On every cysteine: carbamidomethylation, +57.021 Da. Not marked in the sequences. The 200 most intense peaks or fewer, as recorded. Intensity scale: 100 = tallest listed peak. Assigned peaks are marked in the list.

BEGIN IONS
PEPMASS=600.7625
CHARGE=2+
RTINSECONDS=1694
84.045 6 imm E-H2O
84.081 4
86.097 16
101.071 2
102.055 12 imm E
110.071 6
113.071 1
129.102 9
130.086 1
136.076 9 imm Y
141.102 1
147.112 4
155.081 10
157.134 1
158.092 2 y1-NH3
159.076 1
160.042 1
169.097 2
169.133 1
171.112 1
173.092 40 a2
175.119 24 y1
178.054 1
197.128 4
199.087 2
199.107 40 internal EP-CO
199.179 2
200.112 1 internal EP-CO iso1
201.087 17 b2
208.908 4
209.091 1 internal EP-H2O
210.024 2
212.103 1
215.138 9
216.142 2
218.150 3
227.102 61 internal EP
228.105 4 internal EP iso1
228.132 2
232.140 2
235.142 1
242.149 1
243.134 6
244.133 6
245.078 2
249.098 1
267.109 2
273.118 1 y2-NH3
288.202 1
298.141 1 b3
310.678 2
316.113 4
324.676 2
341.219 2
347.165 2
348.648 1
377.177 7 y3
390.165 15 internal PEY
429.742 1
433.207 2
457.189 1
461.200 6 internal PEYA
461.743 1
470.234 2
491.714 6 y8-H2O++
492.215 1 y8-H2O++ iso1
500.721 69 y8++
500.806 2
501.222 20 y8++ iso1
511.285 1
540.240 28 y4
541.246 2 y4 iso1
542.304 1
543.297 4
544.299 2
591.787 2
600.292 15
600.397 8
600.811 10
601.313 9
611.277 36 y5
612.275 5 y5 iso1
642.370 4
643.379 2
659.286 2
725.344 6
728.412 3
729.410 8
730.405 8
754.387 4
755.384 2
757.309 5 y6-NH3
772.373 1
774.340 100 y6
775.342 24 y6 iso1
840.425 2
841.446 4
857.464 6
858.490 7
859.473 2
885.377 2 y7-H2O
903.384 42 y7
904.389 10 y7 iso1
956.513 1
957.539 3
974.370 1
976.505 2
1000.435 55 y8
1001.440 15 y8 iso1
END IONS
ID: AEPEYAYSDR (confidence 0.99)
Elemental formula: C52H73N13O20
Theoretical neutral mass: 1199.5095 Da
Matched intensity: 72%
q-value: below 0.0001
Source protein: DNA gyrase subunit B (gyrB, A0A9R0U4A8)
Organism: Amycolatopsis mediterranei
Measured neutral mass: 1199.510 Da

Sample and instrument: Sample origin: Amycolatopsis mediterranei S699. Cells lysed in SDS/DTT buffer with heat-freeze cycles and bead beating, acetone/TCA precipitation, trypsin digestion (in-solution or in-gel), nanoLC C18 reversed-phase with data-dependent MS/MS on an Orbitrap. The sample: material: cells. Digestion of the proteins employed trypsin. Measurements were performed with Q Exactive as the instrument.